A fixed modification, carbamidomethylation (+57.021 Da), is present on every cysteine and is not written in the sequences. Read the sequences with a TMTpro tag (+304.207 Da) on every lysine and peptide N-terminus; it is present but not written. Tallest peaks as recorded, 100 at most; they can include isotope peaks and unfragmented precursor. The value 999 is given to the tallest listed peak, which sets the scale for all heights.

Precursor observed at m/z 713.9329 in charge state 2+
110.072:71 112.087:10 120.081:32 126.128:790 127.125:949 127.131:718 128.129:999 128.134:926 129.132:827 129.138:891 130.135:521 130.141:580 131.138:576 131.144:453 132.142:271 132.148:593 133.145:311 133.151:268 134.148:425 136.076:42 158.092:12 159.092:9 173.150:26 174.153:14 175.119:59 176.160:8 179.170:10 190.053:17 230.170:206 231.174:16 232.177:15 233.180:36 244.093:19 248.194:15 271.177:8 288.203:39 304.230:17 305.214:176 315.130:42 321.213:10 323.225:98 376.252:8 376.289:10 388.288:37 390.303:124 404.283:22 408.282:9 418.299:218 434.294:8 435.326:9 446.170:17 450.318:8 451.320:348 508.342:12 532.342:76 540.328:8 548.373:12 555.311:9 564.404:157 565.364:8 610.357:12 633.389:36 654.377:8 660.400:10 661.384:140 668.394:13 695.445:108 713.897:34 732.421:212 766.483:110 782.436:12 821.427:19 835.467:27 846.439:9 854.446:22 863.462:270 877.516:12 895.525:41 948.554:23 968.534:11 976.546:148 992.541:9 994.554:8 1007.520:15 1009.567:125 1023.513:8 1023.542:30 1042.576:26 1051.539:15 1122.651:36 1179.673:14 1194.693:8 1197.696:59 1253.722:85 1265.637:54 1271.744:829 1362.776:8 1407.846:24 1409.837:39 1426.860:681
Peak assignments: 128.13 tag reporter, 127.13 tag reporter, 128.13 tag reporter, 129.14 tag reporter, 129.13 tag reporter, 126.13 tag reporter, 127.13 tag reporter, 1426.86 precursor, 132.15 tag reporter, 130.14 tag reporter, 131.14 tag reporter, 130.14 tag reporter, 131.14 tag reporter, 134.15 tag reporter, 451.32 y1, 133.15 tag reporter, 132.14 tag reporter, 863.46 b5, 133.15 tag reporter, 418.30 b1, 732.42 b4, 305.21 whole tag, 564.40 y2, 976.55 b6, 661.38 b3, 1009.57 y6, 390.30 a1, 766.48 y4, 695.45 y3, 532.34 b2, 315.13 int NEA, 895.53 y5, 633.39 a3, 835.47 a5, 948.55 a6, 244.09 int NE, 446.17 int NEAM, 877.52 y5-H2O, 992.54 y6-NH3, 846.44 b5-NH3, 434.29 y1-NH3
Rank 1: INEAMIK - very high
Elemental formula: C51[13C]14H113N11[15N]4O17S
Precursor error: +0.1 ppm
Intensity explained: 85%
Bond coverage: 6 of 6
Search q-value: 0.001
Protein's organism: Python bivittatus
Order not fixed by the main ion series: none

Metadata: Source organism: Python bivittatus. Conditions of this sample: material: heart ventricle tissue; mixed: pooled feeding timepoints (TMT multiplex). Digestion of the proteins employed trypsin. Which instrument? Q Exactive HF-X. Fragment peaks have been charge-reduced to 1+ wherever their charge could be determined.